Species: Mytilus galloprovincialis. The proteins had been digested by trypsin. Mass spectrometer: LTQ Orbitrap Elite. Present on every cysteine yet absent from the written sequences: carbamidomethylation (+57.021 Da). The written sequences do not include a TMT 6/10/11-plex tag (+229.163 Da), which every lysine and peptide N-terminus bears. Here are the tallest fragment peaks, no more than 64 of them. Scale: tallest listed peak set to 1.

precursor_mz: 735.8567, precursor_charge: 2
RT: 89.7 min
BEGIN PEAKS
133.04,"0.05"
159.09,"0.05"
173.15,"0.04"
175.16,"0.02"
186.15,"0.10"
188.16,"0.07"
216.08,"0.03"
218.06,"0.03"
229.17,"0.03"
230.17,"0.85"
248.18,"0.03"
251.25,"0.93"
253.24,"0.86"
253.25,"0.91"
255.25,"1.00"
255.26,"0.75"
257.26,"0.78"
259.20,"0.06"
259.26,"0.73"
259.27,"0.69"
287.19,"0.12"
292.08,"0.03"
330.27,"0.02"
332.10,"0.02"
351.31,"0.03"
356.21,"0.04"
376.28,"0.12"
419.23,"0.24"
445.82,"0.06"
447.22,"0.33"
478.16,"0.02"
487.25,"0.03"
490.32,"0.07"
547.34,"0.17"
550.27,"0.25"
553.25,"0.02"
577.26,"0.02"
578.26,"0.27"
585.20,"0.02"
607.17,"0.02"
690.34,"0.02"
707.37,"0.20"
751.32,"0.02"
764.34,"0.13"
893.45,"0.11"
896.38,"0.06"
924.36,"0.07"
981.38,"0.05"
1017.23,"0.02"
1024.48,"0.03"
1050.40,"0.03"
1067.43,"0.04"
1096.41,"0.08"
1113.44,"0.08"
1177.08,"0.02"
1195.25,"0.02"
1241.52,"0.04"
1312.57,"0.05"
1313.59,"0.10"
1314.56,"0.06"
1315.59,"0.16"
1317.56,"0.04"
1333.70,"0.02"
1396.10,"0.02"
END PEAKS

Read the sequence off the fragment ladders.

The precursor has m/z 735.8567 and charge 2+, which gives a neutral mass of 1469.699 Da.

From a start of water plus a proton (19.018), the y ions read from the C-terminal end:
y1 376.28: +357.26 = K(+229.16)
y2 490.32: +114.04 = N
y3 547.34: +57.02 = G
y4 707.37: +160.03 = C(+57.02)
y5 893.45: +186.08 = W
y6 1024.48: +131.03 = M
Going from the last y ion to the whole peptide (MH+): 446.23 = a gap, perhaps C(+57.02) + G, after taking off the terminal +229.16

b series, N-terminal end first, starting from the mass of a proton (1.007):
b1 287.19: +286.18 = G with the terminal +229.16
b2 447.22: +160.03 = C(+57.02)
b3 578.26: +131.04 = M
b4 764.34: +186.08 = W
b5 924.36: +160.02 = C(+57.02)
b6 981.38: +57.02 = G
What is left from the last b ion to MH+ less water: 471.32 = a gap, perhaps K(+229.16) + N

This spectrum was matched to GCMWCGNK, which has a computed mass of 1469.698 Da.

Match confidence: very high
Fragment ions:
133.04  imm C(cam)
159.09  imm W
230.17  intact tag
259.20  a1
287.19  b1
332.10  int. CGN
376.28  y1
419.23  a2
447.22  b2
478.16  int. CMW
490.32  y2
547.34  y3
550.27  a3
578.26  b3
690.34  y4-17
707.37  y4
764.34  b4
893.45  y5
896.38  a5
924.36  b5
981.38  b6
1024.48  y6